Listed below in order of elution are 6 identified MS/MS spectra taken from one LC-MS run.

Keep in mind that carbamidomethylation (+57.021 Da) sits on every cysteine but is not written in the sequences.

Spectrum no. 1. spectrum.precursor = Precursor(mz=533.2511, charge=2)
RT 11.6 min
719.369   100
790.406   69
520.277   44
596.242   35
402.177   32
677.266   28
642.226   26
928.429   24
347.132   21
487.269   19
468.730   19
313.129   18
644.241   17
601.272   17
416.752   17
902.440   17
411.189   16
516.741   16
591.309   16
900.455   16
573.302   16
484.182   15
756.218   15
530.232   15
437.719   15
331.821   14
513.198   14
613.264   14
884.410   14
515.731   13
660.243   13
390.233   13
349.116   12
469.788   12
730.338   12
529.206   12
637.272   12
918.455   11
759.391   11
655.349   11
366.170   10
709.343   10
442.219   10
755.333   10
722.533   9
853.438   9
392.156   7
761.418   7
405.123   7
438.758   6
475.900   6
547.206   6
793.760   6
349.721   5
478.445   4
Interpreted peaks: y4 (520.28) | y5 (591.31) | y6 (719.37) | y7 (790.41) | y8 (918.46) | b3 (347.13) | b6 (677.27) | y5-H2O (573.30) | y8-H2O (900.46) | b5-NH3 (529.21) | b6-CH4SO (613.26) | b6-NH3 (660.24) | internal-AQAM (402.18)
Ranking:
1. M[Oxidation]QAQAMIEK | 99%
Matched intensity: 41%
From protein: Mitochondrial adenyl nucleotide antiporter SLC25A24 (SLC25A24, A5PJZ1)
Taxon: Bos taurus

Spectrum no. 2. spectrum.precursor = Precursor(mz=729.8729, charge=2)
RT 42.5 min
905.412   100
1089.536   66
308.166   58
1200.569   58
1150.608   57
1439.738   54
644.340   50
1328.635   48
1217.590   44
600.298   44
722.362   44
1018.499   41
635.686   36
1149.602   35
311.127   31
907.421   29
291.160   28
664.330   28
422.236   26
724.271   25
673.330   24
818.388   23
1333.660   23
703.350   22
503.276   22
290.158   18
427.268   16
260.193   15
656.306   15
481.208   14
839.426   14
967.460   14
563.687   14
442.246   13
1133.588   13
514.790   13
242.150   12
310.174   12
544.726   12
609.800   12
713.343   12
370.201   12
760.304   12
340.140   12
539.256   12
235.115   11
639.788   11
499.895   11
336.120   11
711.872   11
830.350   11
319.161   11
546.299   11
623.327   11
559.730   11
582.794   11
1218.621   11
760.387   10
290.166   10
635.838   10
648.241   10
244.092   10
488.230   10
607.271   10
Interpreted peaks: y2 (260.19) | y4 (503.28) | y6 (703.35) | y7 (818.39) | y8 (905.41) | y9 (1018.50) | y10 (1089.54) | y11 (1217.59) | y12++ (673.33) | b2 (242.15) | b3 (370.20) | y11-NH3 (1200.57) | y11-H2O++ (600.30) | y12-NH3 (1328.64) | y12-H2O++ (664.33)
Ranking:
1. LQQALSDAENEIK | 99%
Matched intensity: 38%

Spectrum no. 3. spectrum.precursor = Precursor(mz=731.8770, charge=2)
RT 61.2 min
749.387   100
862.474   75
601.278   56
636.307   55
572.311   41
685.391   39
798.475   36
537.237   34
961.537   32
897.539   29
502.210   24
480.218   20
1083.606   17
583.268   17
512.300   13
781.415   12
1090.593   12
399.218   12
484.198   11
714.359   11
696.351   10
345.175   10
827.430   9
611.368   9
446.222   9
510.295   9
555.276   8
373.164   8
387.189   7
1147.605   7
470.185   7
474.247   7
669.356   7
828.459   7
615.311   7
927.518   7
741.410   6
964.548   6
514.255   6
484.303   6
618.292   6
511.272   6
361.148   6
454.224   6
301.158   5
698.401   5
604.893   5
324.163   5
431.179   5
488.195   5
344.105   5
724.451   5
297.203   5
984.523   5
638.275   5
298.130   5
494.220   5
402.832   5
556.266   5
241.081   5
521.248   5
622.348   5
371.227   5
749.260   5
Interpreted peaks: y4 (480.22) | y5 (537.24) | y6 (636.31) | y7 (749.39) | y8 (862.47) | y9 (961.54) | y10 (1090.59) | y11 (1147.61) | b4 (373.16) | b5 (502.21) | b6 (601.28) | b7 (714.36) | b8 (827.43) | y6-CH4SO (572.31) | y6-H2O (618.29) | y7-CH4SO (685.39) | y8-CH4SO (798.48) | y9-CH4SO (897.54) | y11-CH4SO (1083.61) | b5-H2O (484.20) | b6-H2O (583.27) | b7-H2O (696.35) | a4 (345.18) | internal-VGGM[Oxidation] (361.15) | internal-IGEV (399.22)
Ranking:
1. SDIGEVILVGGM[Oxidation]TR | 99%
Matched intensity: 73%
From protein: Stress-70 protein, mitochondrial (HSPA9, Q3ZCH0)
Taxon: Bos taurus

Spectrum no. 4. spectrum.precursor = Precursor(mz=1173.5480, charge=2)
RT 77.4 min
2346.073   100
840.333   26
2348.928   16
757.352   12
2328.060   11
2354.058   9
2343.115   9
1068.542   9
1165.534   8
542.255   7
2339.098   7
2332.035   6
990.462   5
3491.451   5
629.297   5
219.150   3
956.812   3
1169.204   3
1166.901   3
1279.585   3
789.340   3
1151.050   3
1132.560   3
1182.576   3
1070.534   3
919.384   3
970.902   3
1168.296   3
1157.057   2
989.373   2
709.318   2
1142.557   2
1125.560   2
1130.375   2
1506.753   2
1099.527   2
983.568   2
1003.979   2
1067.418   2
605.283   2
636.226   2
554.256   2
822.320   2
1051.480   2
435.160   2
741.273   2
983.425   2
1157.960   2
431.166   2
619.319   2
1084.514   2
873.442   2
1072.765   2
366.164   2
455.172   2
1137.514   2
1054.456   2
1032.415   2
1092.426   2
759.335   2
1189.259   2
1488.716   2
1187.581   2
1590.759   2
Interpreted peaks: y4 (542.26) | y5 (629.30) | y7 (757.35) | y10 (1068.54) | y11 (1182.58) | y14 (1506.75) | b7 (840.33) | y11-NH3 (1165.53) | y14-H2O (1488.72) | b7-H2O (822.32) | b8-H2O (919.38) | a2 (219.15) | p (2346.07)
Ranking:
1. FVEDSFDPNINPTIGASFM[Oxidation]TK | 90%
Matched intensity: 53%
From protein: RAB22A, member RAS onco family (RAB22A, F1MHP4)
Taxon: Bos taurus

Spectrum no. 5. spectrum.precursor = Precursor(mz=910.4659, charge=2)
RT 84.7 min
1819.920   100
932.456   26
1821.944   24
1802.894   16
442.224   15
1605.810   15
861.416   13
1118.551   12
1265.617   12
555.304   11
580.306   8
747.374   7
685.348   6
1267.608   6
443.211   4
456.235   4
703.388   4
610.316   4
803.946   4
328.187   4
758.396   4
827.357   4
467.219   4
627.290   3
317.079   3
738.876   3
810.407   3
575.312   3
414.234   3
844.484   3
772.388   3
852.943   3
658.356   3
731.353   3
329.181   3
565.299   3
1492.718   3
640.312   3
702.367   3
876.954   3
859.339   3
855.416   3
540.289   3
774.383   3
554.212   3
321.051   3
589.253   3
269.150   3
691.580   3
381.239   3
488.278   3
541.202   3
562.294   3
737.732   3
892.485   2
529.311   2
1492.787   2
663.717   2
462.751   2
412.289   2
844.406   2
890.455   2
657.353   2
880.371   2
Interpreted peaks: y3 (467.22) | y4 (580.31) | y6 (774.38) | y7 (861.42) | y8 (932.46) | y10 (1118.55) | y11 (1265.62) | y13 (1492.72) | y14 (1605.81) | y15++ (852.94) | b3 (328.19) | b4 (442.22) | b5 (555.30) | b6 (702.37) | y4-H2O (562.29) | y7-NH3 (844.41) | b6-NH3 (685.35) | b7-NH3 (772.39) | a4 (414.23) | p (1819.92)
Ranking:
1. DVLNIFSVASGHLYER | 99%
Matched intensity: 59%
From protein: UDP-glucose ceramide glucosyltransferase-like 1 (UGGT2, A0AAA9RVW3)
Taxon: Bos taurus

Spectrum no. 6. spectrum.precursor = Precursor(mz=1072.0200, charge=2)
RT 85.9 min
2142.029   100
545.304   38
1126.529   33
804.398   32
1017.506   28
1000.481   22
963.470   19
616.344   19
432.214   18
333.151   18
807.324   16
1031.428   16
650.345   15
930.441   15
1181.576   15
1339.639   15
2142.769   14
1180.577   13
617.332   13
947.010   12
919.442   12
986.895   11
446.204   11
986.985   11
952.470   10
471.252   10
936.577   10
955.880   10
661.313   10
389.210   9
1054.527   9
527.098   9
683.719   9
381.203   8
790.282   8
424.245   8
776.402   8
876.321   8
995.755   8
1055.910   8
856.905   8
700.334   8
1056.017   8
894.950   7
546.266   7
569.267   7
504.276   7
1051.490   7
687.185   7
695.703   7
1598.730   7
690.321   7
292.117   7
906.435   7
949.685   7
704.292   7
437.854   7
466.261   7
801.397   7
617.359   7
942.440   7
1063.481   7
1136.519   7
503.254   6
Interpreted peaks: y5 (650.35) | y8 (963.47) | y9 (1126.53) | y11 (1339.64) | y14 (1598.73) | b3 (333.15) | b4 (432.21) | b5 (545.30) | b6 (616.34) | b8 (804.40) | b10 (1017.51) | b11 (1180.58) | y11-H2O++ (661.31) | b10-NH3 (1000.48) | a8 (776.40) | b11 isotope (1181.58)
Ranking:
1. GQFVLAGMNVYPSEFENIK | 90%
Matched intensity: 37%
From protein: Protein disulfide-isomerase A5 (PDIA5, Q2KIL5)
Taxon: Bos taurus

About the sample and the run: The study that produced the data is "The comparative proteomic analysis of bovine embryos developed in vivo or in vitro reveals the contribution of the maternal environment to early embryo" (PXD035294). Species: Bos taurus. The study compares the proteome of bovine embryos developed in vivo (recovered from superovulated, inseminated donors) with embryos produced in vitro, to assess the maternal contribution to early development. Pools of 4 grade-1 embryos at five stages (4-6 cell, 8-12 cell, morula, compact morula, blastocyst) were analysed by label-free quantitative nanoLC-MS/MS, with 3-4 pools per origin and stage. Experimental condition: material: pool of 4 embryos; time: 4-6 cell stage. Proteolysis was carried out with trypsin. Instrument = timsTOF.